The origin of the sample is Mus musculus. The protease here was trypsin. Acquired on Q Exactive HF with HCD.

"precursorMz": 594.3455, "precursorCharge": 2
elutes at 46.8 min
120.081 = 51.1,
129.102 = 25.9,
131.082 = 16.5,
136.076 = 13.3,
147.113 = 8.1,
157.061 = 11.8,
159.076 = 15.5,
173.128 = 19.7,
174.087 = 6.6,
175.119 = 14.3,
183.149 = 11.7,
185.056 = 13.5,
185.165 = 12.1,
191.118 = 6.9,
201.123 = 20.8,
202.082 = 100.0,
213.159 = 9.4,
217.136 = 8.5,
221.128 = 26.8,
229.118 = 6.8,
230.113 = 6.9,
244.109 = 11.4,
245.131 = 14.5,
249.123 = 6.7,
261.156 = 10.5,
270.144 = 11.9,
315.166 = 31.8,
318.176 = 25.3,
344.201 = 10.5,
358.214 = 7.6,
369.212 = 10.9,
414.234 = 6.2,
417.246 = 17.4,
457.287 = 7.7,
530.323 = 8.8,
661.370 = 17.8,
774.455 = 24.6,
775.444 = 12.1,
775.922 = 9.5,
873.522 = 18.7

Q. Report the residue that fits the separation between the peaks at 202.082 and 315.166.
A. That is a gap of 113.084, so it matches leucine or isoleucine (L/I) (residue mass 113.084).

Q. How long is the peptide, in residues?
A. A total of 11 residues.

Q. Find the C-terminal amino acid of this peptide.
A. Lysine, symbol K.

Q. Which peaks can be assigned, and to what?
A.
m/z 147.113: y1 +K
m/z 261.156: y2 +N
m/z 318.176: y3 +G
m/z 417.246: y4 +V
m/z 661.370: y6 +ML
m/z 774.455: y7 +I
m/z 873.522: y8 +V
m/z 202.082: b2 +SN
m/z 315.166: b3 +I
m/z 414.234: b4 +V
m/z 129.102: y1-H2O
m/z 185.056: b2-NH3
m/z 174.087: a2
m/z 185.165: int(IV-CO)
m/z 213.159: int(IV)
m/z 217.136: int(IM-CO)
m/z 245.131: int(IM)
m/z 344.201: int(VIM)
m/z 358.214: int(IML)
m/z 457.287: int(IVIM)

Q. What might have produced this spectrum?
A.
1. SNIVIMLVGNK - confident

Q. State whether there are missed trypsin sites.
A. No missed sites.

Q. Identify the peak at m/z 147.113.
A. Peak m/z 147.113 -> y1: the last residue (K), charge 1+.